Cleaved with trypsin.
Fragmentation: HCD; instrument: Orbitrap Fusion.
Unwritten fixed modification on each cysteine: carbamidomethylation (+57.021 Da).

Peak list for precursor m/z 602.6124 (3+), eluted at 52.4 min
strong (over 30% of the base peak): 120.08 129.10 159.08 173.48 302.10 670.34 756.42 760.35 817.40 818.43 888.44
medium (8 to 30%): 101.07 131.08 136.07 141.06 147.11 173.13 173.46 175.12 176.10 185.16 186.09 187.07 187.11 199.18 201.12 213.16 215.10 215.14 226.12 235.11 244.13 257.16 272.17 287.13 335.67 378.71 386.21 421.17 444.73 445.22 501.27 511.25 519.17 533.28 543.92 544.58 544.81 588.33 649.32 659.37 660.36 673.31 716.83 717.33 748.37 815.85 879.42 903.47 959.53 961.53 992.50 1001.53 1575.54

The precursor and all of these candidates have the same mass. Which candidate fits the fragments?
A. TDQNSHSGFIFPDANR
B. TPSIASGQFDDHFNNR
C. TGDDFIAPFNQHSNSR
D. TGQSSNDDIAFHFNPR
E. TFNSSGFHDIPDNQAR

D, TGQSSNDDIAFHFNPR. Count the b and y ions that match: 1 for A, 1 for B, 2 for C, 16 for D and 1 for E.

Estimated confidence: almost certain
Peaks accounted for: {"888.44": "y7", "760.35": "y13^2", "159.08": "b2", "670.34": "y5", "817.40": "y6", "120.08": "F immonium", "533.28": "y4", "717.33": "y12^2 isotope", "101.07": "Q immonium", "716.83": "y12^2", "272.17": "y2", "673.31": "y11^2", "175.12": "y1", "1001.53": "y8", "335.67": "y5^2", "386.21": "y3", "141.06": "b2-H2O", "131.08": "a2", "501.27": "y8^2", "444.73": "y7^2", "287.13": "b3", "815.85": "y14-NH3^2"}